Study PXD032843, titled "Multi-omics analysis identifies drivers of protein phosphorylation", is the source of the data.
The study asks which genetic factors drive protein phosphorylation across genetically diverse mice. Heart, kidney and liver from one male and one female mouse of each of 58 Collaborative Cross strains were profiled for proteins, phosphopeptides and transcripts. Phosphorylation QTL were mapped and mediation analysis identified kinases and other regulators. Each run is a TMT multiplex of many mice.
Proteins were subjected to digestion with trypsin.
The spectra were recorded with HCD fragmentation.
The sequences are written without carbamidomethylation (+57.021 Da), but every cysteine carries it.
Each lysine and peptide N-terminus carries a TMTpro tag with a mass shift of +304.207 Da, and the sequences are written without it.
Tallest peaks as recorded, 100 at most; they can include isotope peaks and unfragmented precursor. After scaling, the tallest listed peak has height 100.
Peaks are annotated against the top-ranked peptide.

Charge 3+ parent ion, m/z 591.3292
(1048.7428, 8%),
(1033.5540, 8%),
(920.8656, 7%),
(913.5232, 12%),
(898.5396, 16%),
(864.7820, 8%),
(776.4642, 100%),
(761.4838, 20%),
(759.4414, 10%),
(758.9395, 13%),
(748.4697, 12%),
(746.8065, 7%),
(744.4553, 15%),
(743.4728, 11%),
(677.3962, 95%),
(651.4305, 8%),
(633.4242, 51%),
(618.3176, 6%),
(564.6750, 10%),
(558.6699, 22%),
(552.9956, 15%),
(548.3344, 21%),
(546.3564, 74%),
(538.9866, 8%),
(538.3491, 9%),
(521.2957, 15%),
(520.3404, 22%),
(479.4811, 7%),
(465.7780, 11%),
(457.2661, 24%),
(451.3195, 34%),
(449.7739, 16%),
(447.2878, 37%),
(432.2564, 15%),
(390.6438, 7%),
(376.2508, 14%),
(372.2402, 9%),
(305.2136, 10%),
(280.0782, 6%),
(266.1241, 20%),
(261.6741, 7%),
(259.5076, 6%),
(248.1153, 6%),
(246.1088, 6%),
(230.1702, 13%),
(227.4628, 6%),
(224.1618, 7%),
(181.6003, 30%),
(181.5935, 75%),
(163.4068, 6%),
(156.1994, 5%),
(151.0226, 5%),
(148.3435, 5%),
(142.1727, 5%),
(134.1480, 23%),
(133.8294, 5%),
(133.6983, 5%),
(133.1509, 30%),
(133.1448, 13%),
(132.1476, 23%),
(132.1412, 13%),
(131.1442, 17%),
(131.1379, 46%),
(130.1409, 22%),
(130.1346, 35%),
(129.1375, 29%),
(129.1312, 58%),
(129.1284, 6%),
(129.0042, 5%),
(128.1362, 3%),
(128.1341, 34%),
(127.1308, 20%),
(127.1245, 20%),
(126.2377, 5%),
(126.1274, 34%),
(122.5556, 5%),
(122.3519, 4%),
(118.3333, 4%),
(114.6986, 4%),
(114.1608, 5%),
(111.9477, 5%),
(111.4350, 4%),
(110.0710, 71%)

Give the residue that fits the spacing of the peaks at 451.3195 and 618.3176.
gap=166.9981; residue=serine (S) with phosphorylation; residue mass=166.9984

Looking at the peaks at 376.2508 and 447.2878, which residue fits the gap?
With a residue mass of 71.0371, alanine (A) matches the gap of 71.0370.

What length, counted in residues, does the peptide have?
The peptide has 10 residues.

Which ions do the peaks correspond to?
451.3195 y1 | 618.3176 y2 | 376.2508 b1 | 447.2878 b2 | 546.3564 b3 | 677.3962 b4 | 776.4642 b5 | 913.5232 b6 | 457.2661 b6^2 | 521.2957 b7^2 | 520.3404 y2-H3PO4 | 633.4242 y3-H3PO4 | 761.4838 y4-H3PO4 | 898.5396 y5-H3PO4 | 449.7739 y5-H3PO4^2 | 748.4697 a5 | 558.6699 p-H3PO4^3 | 266.1241 int(HQ) | 110.0710 immonium H | 305.2136 whole tag | 126.1274 tag reporter | 127.1245 tag reporter | 127.1308 tag reporter | 128.1341 tag reporter | 128.1362 tag reporter | 129.1284 tag reporter | 129.1312 tag reporter | 129.1375 tag reporter | 130.1346 tag reporter | 130.1409 tag reporter | 131.1379 tag reporter | 131.1442 tag reporter | 132.1412 tag reporter | 132.1476 tag reporter | 133.1448 tag reporter | 133.1509 tag reporter | 134.1480 tag reporter

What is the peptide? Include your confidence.
#1 AAVMVHQLS[Phospho]K (prob. 0.99)

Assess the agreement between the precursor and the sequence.
Theoretical m/z = 591.3310, thus error = -3.1 ppm.